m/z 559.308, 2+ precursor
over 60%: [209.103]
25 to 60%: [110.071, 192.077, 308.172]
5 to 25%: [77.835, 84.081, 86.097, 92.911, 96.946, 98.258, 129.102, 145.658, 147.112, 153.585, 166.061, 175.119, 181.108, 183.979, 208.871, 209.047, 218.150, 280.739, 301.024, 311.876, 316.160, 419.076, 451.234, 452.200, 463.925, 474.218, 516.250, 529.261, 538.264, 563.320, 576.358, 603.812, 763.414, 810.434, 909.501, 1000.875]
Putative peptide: AHVVNIHEAK
Posterior probability: 0.90
Competing matches: -
Calculated mass: 1116.6040 Da
Backbone bonds with an ion: 4 of 9
Fragment ions:
84.081,imm(K-NH3)
86.097,imm(L/I)
110.071,imm(H)
129.102,y1-H2O
147.112,y1
181.108,a2
209.103,b2
218.150,y2
308.172,b3
810.434,y7
909.501,y8

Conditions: The sample analysed here came from Nitrospira moscoviensis. Sample details: run type: fraction series; strain: M-1; genome: NZ_CP011801.1; material: cells; medium: NOB mineral salts medium with nitrite; setting: membrane bioreactor, steady state; extract: soluble protein fraction, high pH reversed-phase fractionated; fraction: high pH fraction 3. Proteins were proteolysed with trypsin. Source instrument: Q Exactive.